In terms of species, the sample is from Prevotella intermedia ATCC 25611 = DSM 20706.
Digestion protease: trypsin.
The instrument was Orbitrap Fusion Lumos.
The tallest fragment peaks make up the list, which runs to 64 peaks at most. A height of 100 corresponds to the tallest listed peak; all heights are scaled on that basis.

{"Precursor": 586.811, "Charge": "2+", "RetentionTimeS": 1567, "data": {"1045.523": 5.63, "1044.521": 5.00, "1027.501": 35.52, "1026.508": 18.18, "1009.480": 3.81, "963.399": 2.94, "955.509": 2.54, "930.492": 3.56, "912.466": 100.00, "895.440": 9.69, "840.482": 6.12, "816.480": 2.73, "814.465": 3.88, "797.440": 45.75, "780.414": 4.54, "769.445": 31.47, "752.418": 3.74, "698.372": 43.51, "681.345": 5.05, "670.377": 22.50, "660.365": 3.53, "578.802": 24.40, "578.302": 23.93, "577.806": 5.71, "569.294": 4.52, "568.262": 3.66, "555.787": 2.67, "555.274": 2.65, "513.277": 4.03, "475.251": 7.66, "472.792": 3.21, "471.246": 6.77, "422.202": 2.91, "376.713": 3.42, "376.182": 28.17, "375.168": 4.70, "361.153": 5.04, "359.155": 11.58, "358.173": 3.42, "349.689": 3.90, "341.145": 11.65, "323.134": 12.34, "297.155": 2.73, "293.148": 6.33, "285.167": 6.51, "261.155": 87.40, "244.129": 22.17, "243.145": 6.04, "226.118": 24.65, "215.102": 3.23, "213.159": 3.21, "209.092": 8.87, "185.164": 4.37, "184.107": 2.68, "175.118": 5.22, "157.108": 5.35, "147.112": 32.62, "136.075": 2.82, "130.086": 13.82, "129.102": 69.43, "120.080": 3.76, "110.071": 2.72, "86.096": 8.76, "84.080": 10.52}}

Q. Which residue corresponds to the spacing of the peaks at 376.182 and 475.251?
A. A gap of 99.069 fits valine (V), residue mass 99.068.

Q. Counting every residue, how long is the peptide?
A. A total of 9 residues.

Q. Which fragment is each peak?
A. y1 +K (147.112), y2 +N (261.155), y3 +D (376.182), y4 +V (475.251), b2 +RQ (285.167), b3 +W (471.246), b4^2+ +N (293.148), b5 +L (698.372), b5^2+ (349.689), b6 +V (797.440), b7 +D (912.466), b8 +N (1026.508), y1-H2O (129.102), y1-NH3 (130.086), y2-H2O (243.145), y2-NH3 (244.129), y3-H2O (358.173), y3-NH3 (359.155), b4-NH3 (568.262), b5-NH3 (681.345), b6-NH3 (780.414), b7-NH3 (895.440), b8-NH3 (1009.480), a5 (670.377), a6 (769.445), prec-H2O^2+ (577.806), prec-NH3^2+ (578.302), int(LV-CO) (185.164), int(LV) (213.159), int(VD) (215.102), int(WNLV) (513.277), K-NH3 immonium (84.080), L/I immonium (86.096), prec-NH3^2+ 13C (578.802)

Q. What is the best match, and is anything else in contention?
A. RQWNLVDNK
Confidence in the match: 0.99

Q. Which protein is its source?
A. 1,4-alpha-glucan branching enzyme (PIOMA14_I_0361, A0A0S3UH66), residues 554 to 562 (other genes whose proteins hold it: 13).

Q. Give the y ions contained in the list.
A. y1, y2, y3 and y4.

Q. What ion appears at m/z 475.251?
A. At m/z 475.251: y4, corresponding to the last 4 residues (VDNK), charge 1+.

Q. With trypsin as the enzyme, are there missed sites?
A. Yes, 1; the enzyme did not cut after R1.